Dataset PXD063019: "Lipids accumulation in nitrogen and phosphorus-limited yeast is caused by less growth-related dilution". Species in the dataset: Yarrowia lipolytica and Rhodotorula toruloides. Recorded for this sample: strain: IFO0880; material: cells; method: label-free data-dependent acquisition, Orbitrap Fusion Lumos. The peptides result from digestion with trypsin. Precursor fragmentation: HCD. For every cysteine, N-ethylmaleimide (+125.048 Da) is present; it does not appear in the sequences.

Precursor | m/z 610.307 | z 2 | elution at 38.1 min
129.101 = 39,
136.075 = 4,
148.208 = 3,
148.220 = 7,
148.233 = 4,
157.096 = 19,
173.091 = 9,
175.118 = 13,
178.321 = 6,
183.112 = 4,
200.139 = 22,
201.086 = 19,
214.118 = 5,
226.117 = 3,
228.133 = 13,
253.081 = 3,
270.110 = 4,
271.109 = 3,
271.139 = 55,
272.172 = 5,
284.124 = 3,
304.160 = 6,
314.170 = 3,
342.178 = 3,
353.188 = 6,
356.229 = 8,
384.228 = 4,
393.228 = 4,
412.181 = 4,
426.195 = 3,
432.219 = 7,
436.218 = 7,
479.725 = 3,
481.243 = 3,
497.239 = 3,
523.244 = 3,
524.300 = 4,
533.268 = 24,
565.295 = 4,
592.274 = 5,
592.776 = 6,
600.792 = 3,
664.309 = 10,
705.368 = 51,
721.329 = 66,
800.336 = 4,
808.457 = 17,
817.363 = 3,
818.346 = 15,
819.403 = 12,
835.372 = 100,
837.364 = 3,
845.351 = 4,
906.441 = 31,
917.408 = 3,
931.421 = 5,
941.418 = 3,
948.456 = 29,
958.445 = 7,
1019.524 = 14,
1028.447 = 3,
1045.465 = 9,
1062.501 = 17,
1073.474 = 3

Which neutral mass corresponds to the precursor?
M = (m/z − 1.00728) × 2 = 1218.599 Da.

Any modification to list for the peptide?
The answer is no.

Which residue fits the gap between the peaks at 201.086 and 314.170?
The spacing comes out at 113.084. That corresponds to leucine or isoleucine (L/I), residue mass 113.084.

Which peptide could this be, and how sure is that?
- AEISNPSQFAR, confident

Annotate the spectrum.
173.091 [a2]; 175.118 [y1]; 201.086 [b2]; 314.170 [b3]; 353.188 [y6^2]; 393.228 [y3]; 497.239 [b5-H2O]; 705.368 [y6]; 819.403 [y7]; 906.441 [y8]; 1019.524 [y9]

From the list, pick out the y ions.
y1, y3, y6, y7, y8 and y9.

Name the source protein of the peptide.
Checkpoint protein (AAT19DRAFT_9282, A0A2T0AJN9, Rhodotorula toruloides), residues 5 to 15 (shared; other genes: 2).

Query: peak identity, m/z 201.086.
The peak at m/z 201.086 is assigned to b2, which represents the first 2 residues (AE), charge 1+.